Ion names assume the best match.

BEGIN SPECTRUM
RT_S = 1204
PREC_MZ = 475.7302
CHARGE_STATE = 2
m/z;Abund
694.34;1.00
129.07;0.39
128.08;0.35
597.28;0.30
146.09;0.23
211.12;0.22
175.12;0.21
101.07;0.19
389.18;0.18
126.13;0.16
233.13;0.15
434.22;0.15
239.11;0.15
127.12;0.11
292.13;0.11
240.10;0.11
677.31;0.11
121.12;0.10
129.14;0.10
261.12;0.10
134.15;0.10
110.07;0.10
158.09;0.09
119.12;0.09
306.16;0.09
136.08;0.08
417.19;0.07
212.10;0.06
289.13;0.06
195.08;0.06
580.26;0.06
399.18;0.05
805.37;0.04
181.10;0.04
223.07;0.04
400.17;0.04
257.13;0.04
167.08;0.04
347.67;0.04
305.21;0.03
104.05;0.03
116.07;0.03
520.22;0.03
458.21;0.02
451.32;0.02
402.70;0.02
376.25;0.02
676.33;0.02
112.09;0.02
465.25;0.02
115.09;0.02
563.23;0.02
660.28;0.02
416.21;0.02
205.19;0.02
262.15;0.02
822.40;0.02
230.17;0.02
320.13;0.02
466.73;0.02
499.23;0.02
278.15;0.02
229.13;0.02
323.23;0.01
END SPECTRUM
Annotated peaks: 175.12 y1, 306.16 y2, 434.22 y3, 597.28 y4, 694.34 y5, 347.67 y5^2, 822.40 y6, 257.13 b2, 158.09 y1-NH3, 289.13 y2-NH3, 416.21 y3-H2O, 417.19 y3-NH3, 580.26 y4-NH3, 677.31 y5-NH3, 805.37 y6-NH3, 239.11 b2-H2O, 240.10 b2-NH3, 499.23 b4-H2O, 101.07 a1, 229.13 a2, 466.73 p-H2O^2, 233.13 internal-PY-CO, 261.12 internal-PY, 292.13 internal-YQ, 389.18 internal-QPY, 520.22 internal-PYQM, 104.05 Imm-M, 112.09 Imm-R-NH3, 136.08 Imm-Y
Top candidate: QQPYQMR (0.99)
Modified residues: none; Calculated monoisotopic mass: 949.4440 Da; Error: +2.0 ppm; Explained intensity: 57%; Backbone bonds with an ion: 6 of 6; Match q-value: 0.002; Observed mass: 949.446 Da; Residues whose order the peaks leave open: none

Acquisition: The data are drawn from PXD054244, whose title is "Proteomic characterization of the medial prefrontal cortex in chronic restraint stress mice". Sample species: Mus musculus. Recorded for this sample: material: medial prefrontal cortex. Digestion of the proteins employed trypsin. Source instrument: Orbitrap Fusion Lumos.